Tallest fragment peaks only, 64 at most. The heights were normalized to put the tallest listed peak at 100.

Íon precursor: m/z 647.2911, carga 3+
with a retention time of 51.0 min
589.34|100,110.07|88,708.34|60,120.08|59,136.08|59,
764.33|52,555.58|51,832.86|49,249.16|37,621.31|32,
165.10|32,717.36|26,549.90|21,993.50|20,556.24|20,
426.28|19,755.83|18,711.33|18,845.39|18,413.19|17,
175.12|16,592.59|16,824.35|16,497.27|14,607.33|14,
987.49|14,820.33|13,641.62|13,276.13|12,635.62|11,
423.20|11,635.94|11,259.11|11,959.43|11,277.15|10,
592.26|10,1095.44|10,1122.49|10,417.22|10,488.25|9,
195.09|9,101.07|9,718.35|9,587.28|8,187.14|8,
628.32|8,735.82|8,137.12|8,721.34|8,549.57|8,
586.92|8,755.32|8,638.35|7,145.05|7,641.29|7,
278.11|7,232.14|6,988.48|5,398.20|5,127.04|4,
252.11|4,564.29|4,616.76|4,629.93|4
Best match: FQHGGYQYNHSGFGQGR
Match probability: 0.99
Chemical formula: C86H114N28O25
Monoisotopic mass: 1938.8510 Da
Explained intensity: 57%
Bonds covered: 12 of 16
Source protein: Protein FAM98A (FAM98A, Q8NCA5)
Species: Homo sapiens
Observed mass: 1938.851 Da
Residues whose order the peaks leave open: F1-Q2, G5-Q7, G14-Q15
Ion assignments: Imm-H (110.07), y7 (708.34), Imm-F (120.08), Imm-Y (136.08), y14^2 (764.33), y15^3 (555.58), y15^2 (832.86), y6 (621.31), y14-NH3^2 (755.83), y8 (845.39), b3 (413.19), y1 (175.12), y15-NH3^2 (824.35), precursor-NH3^3 (641.62), b2 (276.13), y8^2 (423.20), b2-NH3 (259.11), y9 (959.43), b9 (1095.44), y10 (1122.49), y4 (417.22), internal-HG (195.09), Imm-Q (101.07), y13^2 (735.82), y14-H2O^2 (755.32), precursor-H2O^3 (641.29), internal-YN (278.11), y2 (232.14), internal-NH (252.11), y5 (564.29), b10^2 (616.76)

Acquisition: Derived from Homo sapiens. Sample conditions: material: cultured cells; method: SILAC triplex (light, medium, heavy), Q Exactive HCD DDA; mixed cell types: embryonic stem cells, embryonic stem cell-derived MSC, bone marrow-derived MSC; extract: nuclear protein fraction; fraction: 11. Spectra were acquired by HCD fragmentation.